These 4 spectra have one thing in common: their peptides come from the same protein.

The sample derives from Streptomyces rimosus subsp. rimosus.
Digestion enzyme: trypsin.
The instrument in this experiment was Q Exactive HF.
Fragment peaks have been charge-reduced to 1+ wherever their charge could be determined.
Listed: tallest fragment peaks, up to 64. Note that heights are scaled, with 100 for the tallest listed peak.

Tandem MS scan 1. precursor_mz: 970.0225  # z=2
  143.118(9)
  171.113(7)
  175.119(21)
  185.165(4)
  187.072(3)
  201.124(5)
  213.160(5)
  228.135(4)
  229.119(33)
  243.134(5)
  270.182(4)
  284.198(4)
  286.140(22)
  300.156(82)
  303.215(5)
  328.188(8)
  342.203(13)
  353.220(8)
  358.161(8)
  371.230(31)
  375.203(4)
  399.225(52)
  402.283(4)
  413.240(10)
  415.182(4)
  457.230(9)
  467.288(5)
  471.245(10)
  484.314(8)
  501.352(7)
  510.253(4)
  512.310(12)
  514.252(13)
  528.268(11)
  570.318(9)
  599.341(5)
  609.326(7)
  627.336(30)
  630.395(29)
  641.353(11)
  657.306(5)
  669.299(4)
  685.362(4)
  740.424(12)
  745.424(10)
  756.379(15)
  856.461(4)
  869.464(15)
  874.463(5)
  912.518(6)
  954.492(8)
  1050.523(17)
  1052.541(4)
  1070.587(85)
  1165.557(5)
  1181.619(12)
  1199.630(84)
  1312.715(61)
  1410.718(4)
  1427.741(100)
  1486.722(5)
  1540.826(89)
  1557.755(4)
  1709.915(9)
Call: LDAVLDLEVPEDEVVKR
Assignment confidence: secure
What each peak is:
  143.118(9) (internal AV-CO)
  171.113(7) (internal AV)
  175.119(21) (y1)
  185.165(4) (internal VL-CO)
  187.072(3) (internal DA)
  201.124(5) (a2)
  213.160(5) (internal VL)
  228.135(4) (?)
  229.119(33) (b2)
  243.134(5) (internal LE)
  270.182(4) (?)
  284.198(4) (internal AVL)
  286.140(22) (internal DAV)
  300.156(82) (b3)
  303.215(5) (y2)
  328.188(8) (internal VLD)
  342.203(13) (internal LDL)
  353.220(8) (?)
  358.161(8) (internal DLE)
  371.230(31) (a4)
  375.203(4) (?)
  399.225(52) (b4)
  402.283(4) (y3)
  413.240(10) (?)
  415.182(4) (?)
  457.230(9) (internal DLEV)
  467.288(5) (?)
  471.245(10) (internal LDLE)
  484.314(8) (a5)
  501.352(7) (y4)
  510.253(4) (?)
  512.310(12) (b5)
  514.252(13) (?)
  528.268(11) (?)
  570.318(9) (?)
  599.341(5) (a6)
  609.326(7) (b6-H2O)
  627.336(30) (b6)
  630.395(29) (y5)
  641.353(11) (?)
  657.306(5) (?)
  669.299(4) (?)
  685.362(4) (?)
  740.424(12) (b7)
  745.424(10) (y6)
  756.379(15) (?)
  856.461(4) (y7-H2O)
  869.464(15) (b8)
  874.463(5) (y7)
  912.518(6) (?)
  954.492(8) (y8-NH3)
  1050.523(17) (?)
  1052.541(4) (?)
  1070.587(85) (y9)
  1165.557(5) (?)
  1181.619(12) (y10-H2O)
  1199.630(84) (y10)
  1312.715(61) (y11)
  1410.718(4) (y12-NH3)
  1427.741(100) (y12)
  1486.722(5) (?)
  1540.826(89) (y13)
  1557.755(4) (?)
  1709.915(9) (?)

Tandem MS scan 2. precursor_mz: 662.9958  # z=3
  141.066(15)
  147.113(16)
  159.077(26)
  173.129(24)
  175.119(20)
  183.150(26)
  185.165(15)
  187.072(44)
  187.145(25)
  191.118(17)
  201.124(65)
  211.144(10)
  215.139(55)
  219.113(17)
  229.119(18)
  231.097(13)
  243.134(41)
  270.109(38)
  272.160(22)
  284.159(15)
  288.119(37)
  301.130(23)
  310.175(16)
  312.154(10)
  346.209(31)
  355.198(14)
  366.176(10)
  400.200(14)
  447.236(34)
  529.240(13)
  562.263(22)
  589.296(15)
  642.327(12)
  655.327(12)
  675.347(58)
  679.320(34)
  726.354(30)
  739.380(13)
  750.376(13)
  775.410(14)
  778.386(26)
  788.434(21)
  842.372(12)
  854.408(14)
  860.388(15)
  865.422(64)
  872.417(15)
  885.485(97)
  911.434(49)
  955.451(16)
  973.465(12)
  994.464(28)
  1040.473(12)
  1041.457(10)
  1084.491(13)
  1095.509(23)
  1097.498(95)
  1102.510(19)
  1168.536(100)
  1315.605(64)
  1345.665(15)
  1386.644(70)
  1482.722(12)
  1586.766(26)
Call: LEVYHTETEPIIDHYK
Assignment confidence: secure
What each peak is:
  141.066(15) (?)
  147.113(16) (y1)
  159.077(26) (?)
  173.129(24) (?)
  175.119(20) (?)
  183.150(26) (?)
  185.165(15) (?)
  187.072(44) (?)
  187.145(25) (?)
  191.118(17) (?)
  201.124(65) (?)
  211.144(10) (?)
  215.139(55) (a2)
  219.113(17) (?)
  229.119(18) (?)
  231.097(13) (?)
  243.134(41) (b2)
  270.109(38) (?)
  272.160(22) (?)
  284.159(15) (?)
  288.119(37) (?)
  301.130(23) (?)
  310.175(16) (y2)
  312.154(10) (?)
  346.209(31) (?)
  355.198(14) (?)
  366.176(10) (internal IDH)
  400.200(14) (internal VYH)
  447.236(34) (y3)
  529.240(13) (internal EVYH)
  562.263(22) (y4)
  589.296(15) (?)
  642.327(12) (b5)
  655.327(12) (?)
  675.347(58) (y5)
  679.320(34) (?)
  726.354(30) (?)
  739.380(13) (internal PIIDHY)
  750.376(13) (?)
  775.410(14) (?)
  778.386(26) (?)
  788.434(21) (y6)
  842.372(12) (?)
  854.408(14) (b7-H2O)
  860.388(15) (?)
  865.422(64) (?)
  872.417(15) (b7)
  885.485(97) (y7)
  911.434(49) (?)
  955.451(16) (b8-H2O)
  973.465(12) (b8)
  994.464(28) (?)
  1040.473(12) (?)
  1041.457(10) (?)
  1084.491(13) (b9-H2O)
  1095.509(23) (?)
  1097.498(95) (?)
  1102.510(19) (b9)
  1168.536(100) (?)
  1315.605(64) (?)
  1345.665(15) (y11)
  1386.644(70) (?)
  1482.722(12) (y12)
  1586.766(26) (?)

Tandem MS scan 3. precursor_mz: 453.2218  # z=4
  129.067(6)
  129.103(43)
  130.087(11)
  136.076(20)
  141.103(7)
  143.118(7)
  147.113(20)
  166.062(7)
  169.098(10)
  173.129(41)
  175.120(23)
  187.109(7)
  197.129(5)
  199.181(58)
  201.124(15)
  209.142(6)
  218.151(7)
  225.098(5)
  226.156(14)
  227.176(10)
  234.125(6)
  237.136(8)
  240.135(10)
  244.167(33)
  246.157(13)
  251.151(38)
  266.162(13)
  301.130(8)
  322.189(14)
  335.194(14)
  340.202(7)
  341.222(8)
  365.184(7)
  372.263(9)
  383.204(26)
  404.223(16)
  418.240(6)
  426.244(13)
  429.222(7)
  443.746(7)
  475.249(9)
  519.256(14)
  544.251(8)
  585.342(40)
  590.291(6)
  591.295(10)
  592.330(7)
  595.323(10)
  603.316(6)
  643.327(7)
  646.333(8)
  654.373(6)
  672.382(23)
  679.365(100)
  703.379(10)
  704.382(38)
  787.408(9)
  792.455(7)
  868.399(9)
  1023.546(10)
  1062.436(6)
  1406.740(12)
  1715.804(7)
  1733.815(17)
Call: NDSSHVFHVDYHKPK
Assignment confidence: secure
What each peak is:
  129.067(6) (?)
  129.103(43) (y1-H2O)
  130.087(11) (y1-NH3)
  136.076(20) (Y immonium)
  141.103(7) (?)
  143.118(7) (?)
  147.113(20) (y1)
  166.062(7) (?)
  169.098(10) (?)
  173.129(41) (?)
  175.120(23) (?)
  187.109(7) (?)
  197.129(5) (?)
  199.181(58) (?)
  201.124(15) (?)
  209.142(6) (?)
  218.151(7) (?)
  225.098(5) (?)
  226.156(14) (y2-H2O)
  227.176(10) (?)
  234.125(6) (?)
  237.136(8) (?)
  240.135(10) (?)
  244.167(33) (y2)
  246.157(13) (?)
  251.151(38) (?)
  266.162(13) (?)
  301.130(8) (?)
  322.189(14) (?)
  335.194(14) (?)
  340.202(7) (?)
  341.222(8) (?)
  365.184(7) (?)
  372.263(9) (y3)
  383.204(26) (?)
  404.223(16) (?)
  418.240(6) (?)
  426.244(13) (?)
  429.222(7) (?)
  443.746(7) (y7^2+)
  475.249(9) (?)
  519.256(14) (?)
  544.251(8) (?)
  585.342(40) (?)
  590.291(6) (?)
  591.295(10) (?)
  592.330(7) (?)
  595.323(10) (?)
  603.316(6) (?)
  643.327(7) (?)
  646.333(8) (?)
  654.373(6) (?)
  672.382(23) (y5)
  679.365(100) (?)
  703.379(10) (?)
  704.382(38) (?)
  787.408(9) (y6)
  792.455(7) (?)
  868.399(9) (?)
  1023.546(10) (y8)
  1062.436(6) (?)
  1406.740(12) (y11)
  1715.804(7) (?)
  1733.815(17) (?)

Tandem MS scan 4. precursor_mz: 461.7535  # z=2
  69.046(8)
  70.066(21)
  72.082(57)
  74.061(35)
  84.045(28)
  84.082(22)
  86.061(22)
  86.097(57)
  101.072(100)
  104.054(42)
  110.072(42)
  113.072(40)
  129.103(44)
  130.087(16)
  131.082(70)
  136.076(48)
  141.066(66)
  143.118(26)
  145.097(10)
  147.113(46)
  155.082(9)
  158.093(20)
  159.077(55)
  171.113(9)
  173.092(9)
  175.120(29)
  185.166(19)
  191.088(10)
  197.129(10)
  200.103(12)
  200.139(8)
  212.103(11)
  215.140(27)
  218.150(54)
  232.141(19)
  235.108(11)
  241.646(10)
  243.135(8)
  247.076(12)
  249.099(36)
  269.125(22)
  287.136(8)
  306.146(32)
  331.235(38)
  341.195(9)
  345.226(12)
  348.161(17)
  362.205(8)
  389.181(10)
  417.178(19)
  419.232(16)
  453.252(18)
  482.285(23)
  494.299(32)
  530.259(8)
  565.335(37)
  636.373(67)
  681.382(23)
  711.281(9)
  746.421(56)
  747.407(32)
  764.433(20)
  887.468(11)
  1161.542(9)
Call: GTQAAYLAK
Assignment confidence: secure
What each peak is:
  69.046(8) (?)
  70.066(21) (?)
  72.082(57) (?)
  74.061(35) (T immonium)
  84.045(28) (Q-NH3 immonium)
  84.082(22) (K-NH3 immonium)
  86.061(22) (?)
  86.097(57) (L/I immonium)
  101.072(100) (Q immonium)
  104.054(42) (?)
  110.072(42) (?)
  113.072(40) (?)
  129.103(44) (y1-H2O)
  130.087(16) (y1-NH3)
  131.082(70) (a2)
  136.076(48) (Y immonium)
  141.066(66) (b2-H2O)
  143.118(26) (?)
  145.097(10) (?)
  147.113(46) (y1)
  155.082(9) (?)
  158.093(20) (?)
  159.077(55) (b2)
  171.113(9) (?)
  173.092(9) (?)
  175.120(29) (?)
  185.166(19) (?)
  191.088(10) (?)
  197.129(10) (?)
  200.103(12) (?)
  200.139(8) (y2-H2O)
  212.103(11) (?)
  215.140(27) (?)
  218.150(54) (y2)
  232.141(19) (?)
  235.108(11) (?)
  241.646(10) (?)
  243.135(8) (?)
  247.076(12) (?)
  249.099(36) (?)
  269.125(22) (b3-H2O)
  287.136(8) (b3)
  306.146(32) (internal AAY)
  331.235(38) (y3)
  341.195(9) (?)
  345.226(12) (?)
  348.161(17) (?)
  362.205(8) (?)
  389.181(10) (?)
  417.178(19) (?)
  419.232(16) (internal AAYL)
  453.252(18) (?)
  482.285(23) (?)
  494.299(32) (y4)
  530.259(8) (?)
  565.335(37) (y5)
  636.373(67) (y6)
  681.382(23) (?)
  711.281(9) (?)
  746.421(56) (?)
  747.407(32) (y7-NH3)
  764.433(20) (y7)
  887.468(11) (?)
  1161.542(9) (?)

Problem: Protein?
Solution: Adenylate kinase (adk, A0ABY3Z3L6).

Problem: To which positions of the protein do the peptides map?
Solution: GTQAAYLAK (14-22), LDAVLDLEVPEDEVVKR (107-123), NDSSHVFHVDYHKPK (132-146), LEVYHTETEPIIDHYK (173-188).

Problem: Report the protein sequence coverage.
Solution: They cover 57 of 217 residues (26%).